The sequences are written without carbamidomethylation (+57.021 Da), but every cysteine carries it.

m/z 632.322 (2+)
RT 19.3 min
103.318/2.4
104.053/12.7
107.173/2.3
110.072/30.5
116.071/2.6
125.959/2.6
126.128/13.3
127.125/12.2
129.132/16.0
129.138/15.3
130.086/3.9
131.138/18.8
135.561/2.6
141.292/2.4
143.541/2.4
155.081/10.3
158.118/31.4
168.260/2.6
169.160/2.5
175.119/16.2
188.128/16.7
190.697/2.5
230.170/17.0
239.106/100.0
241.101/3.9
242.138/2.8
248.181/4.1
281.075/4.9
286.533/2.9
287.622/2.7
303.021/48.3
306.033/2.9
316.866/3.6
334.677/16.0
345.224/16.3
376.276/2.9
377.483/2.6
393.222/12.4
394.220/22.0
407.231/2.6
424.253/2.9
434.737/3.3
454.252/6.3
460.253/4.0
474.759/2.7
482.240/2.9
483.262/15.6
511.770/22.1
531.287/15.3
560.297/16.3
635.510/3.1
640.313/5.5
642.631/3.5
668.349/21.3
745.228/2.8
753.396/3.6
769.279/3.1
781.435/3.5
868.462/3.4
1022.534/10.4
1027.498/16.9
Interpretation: [Carbamyl]-TPGPSLHADAVR
Estimated probability: 0.99
PTMs: carbamylation on the N-terminus
Elemental formula: C53H86N18O18
Calculated monoisotopic mass: 1262.6367 Da
Explained intensity: 29%
Cleavages seen: 10 of 11
Protein match: Protocadherin gamma-C3 (PCDHGC3, Q9UN70)
Neutral mass: 1262.629 Da
Identified fragments: 175.12 (y1 +R) | 345.22 (y3 +AV) | 460.25 (y4 +D) | 531.29 (y5 +A) | 668.35 (y6 +H) | 334.68 (y6^2) | 781.44 (y7 +L) | 868.46 (y8 +S) | 434.74 (y8^2) | 483.26 (y9^2 +P) | 1022.53 (y10 +G) | 511.77 (y10^2) | 560.30 (y11^2 +P) | 110.07 (H immonium)

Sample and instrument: The sample under study is from Homo sapiens. Sample details: strain: U1810; material: lung cancer cell line cells; time: 32 h after transfection; method: TMT-10plex, HiRIEF, Q Exactive. The proteins were cleaved with trypsin. Fragmentation used: HCD.